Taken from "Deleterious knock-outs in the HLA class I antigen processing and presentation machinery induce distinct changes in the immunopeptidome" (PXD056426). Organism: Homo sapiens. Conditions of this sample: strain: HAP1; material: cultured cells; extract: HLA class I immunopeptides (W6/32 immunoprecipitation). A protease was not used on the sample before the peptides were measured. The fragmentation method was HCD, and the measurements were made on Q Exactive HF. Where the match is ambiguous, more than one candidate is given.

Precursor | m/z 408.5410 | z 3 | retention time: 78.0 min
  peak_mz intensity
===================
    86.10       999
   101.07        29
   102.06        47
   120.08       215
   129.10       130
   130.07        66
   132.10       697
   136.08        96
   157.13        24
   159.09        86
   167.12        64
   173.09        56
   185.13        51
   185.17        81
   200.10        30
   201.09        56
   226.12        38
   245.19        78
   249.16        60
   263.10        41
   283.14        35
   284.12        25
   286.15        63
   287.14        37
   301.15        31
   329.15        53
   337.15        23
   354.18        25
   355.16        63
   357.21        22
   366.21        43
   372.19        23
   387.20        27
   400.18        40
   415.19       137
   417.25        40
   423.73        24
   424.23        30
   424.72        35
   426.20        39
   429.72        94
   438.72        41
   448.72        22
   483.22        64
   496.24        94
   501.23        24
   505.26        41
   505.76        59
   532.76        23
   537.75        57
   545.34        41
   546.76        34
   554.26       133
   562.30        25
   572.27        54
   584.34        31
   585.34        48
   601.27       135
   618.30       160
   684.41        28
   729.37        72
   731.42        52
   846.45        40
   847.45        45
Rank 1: REEWKFDTL
Certainty: near certain, 99%
Molecular formula: C56H82N14O17
Mass error: +2.4 ppm
From protein: Eukaryotic initiation factor 4A-III (EIF4A3, P38919)
Matched peaks: 132.10: y1; 286.15: b2; 415.19: b3; 601.27: b4; 729.37: b5; 438.72: b6++; 496.24: b7++; 546.76: b8++; 429.72: b6-H2O++; 537.75: b8-H2O++; 387.20: a3; 263.10: FD internal; 86.10: L/I immonium; 102.06: E immonium; 120.08: F immonium; 159.09: W immonium